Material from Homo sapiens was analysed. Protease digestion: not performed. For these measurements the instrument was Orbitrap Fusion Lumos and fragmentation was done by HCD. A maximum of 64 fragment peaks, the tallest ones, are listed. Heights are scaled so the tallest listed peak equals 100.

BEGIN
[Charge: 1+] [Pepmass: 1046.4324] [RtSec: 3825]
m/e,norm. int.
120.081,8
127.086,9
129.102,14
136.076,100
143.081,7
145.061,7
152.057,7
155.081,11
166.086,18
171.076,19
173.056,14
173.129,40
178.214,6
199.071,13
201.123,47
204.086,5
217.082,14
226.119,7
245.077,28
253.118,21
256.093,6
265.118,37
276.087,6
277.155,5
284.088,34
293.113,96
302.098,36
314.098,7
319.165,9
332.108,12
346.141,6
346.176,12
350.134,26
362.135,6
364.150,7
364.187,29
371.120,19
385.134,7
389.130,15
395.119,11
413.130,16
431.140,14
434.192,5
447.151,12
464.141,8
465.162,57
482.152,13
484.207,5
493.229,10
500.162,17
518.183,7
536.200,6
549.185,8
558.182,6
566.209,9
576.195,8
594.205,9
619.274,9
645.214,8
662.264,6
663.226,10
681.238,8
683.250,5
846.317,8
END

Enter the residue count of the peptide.
It has 9 residues.

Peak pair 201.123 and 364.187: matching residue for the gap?
The gap is 163.064, which matches tyrosine (Y), residue mass 163.063.

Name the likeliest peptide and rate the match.
SIYEGDESF, 99%

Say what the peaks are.
mz,ion
136.076,imm. Y
465.162,int YEGD
201.123,b2
173.129,a2
302.098,int EGD
284.088,int EGD-18
364.187,b3
350.134,int YEG
253.118,y2
166.086,y1
389.130,int GDES
431.140,int EGDE
332.108,int DES
493.229,b4
120.081,imm. F
846.317,y7
314.098,int DES-18
364.150,y3-18
536.200,y5-18
683.250,y6

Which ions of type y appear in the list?
y1, y2, y6 and y7.

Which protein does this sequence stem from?
RWD domain-containing protein 4 (RWDD4, Q6NW29), residues 16 to 24.

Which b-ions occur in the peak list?
b2, b3 and b4.

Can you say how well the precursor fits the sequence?
Calculation gives m/z 1046.4313, hence an error of +1.1 ppm.